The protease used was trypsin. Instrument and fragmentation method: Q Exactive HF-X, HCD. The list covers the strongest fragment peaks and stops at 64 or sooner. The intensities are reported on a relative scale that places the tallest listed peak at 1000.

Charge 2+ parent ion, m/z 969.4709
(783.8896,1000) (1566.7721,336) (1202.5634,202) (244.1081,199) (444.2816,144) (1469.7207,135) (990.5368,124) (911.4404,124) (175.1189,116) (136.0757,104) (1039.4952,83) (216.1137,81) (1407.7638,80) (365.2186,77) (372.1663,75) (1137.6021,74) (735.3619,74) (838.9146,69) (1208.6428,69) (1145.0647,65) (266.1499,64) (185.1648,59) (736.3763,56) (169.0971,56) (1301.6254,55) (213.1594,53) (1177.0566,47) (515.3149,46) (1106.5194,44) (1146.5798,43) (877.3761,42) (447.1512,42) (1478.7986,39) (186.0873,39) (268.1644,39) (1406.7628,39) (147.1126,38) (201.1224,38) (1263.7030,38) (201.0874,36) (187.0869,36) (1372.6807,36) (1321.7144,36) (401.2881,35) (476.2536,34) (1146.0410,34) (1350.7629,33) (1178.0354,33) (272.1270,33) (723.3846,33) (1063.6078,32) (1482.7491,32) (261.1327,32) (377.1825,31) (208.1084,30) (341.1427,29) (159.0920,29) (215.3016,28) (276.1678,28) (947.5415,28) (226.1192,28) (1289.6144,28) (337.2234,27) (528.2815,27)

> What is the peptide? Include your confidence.
GWQPPAVYQGMYNAVTR (0.99)

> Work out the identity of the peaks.
136.0757: imm. Y; 159.0920: imm. W; 169.0971: internal-PA; 175.1189: y1; 186.0873: internal-QG; 201.1224: internal-VT; 216.1137: a2; 226.1192: internal-QP; 244.1081: b2; 266.1499: internal-PPA; 268.1644: internal-PAV; 276.1678: y2; 365.2186: internal-PPAV; 372.1663: b3; 528.2815: internal-PPAVY; 723.3846: y6; 735.3619: y13^2; 736.3763: b7; 783.8896: y14^2; 838.9146: y15-H2O^2; 911.4404: y8; 1039.4952: y9; 1202.5634: y10; 1301.6254: y11; 1469.7207: y13; 1566.7721: y14

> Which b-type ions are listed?
b2, b3 and b7.